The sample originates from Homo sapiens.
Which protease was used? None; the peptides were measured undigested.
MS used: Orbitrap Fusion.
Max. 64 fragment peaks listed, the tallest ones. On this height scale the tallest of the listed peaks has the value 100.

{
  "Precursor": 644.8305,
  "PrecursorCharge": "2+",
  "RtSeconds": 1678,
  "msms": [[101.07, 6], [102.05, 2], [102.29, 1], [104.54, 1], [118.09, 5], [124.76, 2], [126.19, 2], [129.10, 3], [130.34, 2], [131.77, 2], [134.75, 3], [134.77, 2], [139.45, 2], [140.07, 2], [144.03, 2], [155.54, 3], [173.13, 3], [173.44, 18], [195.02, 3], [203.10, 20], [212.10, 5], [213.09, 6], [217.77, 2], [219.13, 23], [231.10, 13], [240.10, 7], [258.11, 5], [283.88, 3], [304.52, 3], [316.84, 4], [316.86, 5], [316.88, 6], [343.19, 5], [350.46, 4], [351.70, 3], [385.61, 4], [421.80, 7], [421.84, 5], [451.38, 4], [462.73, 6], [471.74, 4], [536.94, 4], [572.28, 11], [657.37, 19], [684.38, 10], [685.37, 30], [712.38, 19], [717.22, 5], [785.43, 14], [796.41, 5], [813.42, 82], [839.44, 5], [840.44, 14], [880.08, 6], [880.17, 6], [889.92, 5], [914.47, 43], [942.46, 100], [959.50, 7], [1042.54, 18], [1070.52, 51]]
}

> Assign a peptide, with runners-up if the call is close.
TEARNLQEQTV, very strong

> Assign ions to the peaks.
- 101.07: immonium Q
- 102.05: immonium E
- 118.09: y1
- 203.10: a2
- 213.09: b2-H2O
- 219.13: y2
- 231.10: b2
- 240.10: int. QE-H2O
- 258.11: int. QE
- 343.19: b6(2+)
- 462.73: b8-H2O(2+)
- 471.74: b8(2+)
- 572.28: b5
- 657.37: a6
- 685.37: b6
- 785.43: a7
- 813.42: b7
- 914.47: a8
- 942.46: b8
- 1042.54: a9
- 1070.52: b9